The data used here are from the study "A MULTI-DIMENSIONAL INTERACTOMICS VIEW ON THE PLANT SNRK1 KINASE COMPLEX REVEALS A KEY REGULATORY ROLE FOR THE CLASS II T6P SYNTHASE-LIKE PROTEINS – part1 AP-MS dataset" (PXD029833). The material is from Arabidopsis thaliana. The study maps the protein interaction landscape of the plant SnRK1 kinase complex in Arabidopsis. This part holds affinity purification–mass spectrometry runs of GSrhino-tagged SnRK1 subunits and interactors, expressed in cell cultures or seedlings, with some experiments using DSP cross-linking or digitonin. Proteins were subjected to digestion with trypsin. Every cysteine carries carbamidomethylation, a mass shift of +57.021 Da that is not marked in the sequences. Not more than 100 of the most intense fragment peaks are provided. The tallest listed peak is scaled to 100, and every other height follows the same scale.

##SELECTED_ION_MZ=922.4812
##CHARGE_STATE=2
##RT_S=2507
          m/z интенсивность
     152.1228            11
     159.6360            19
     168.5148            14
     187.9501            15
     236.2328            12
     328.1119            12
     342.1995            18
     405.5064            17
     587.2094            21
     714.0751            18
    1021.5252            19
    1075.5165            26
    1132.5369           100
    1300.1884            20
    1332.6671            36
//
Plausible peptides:
1) EVIAVSIGPSQCVDTLR (highly likely)
Modifications: only the fixed ones; Chemical formula: C78H134N22O27S; Calculated mass: 1842.9509 Da; Precursor mass error: -1.7 ppm; Bond coverage: 4 of 16
Fragment ions: 342.20 b3, 1075.52 y9, 1132.54 y10, 1332.67 y12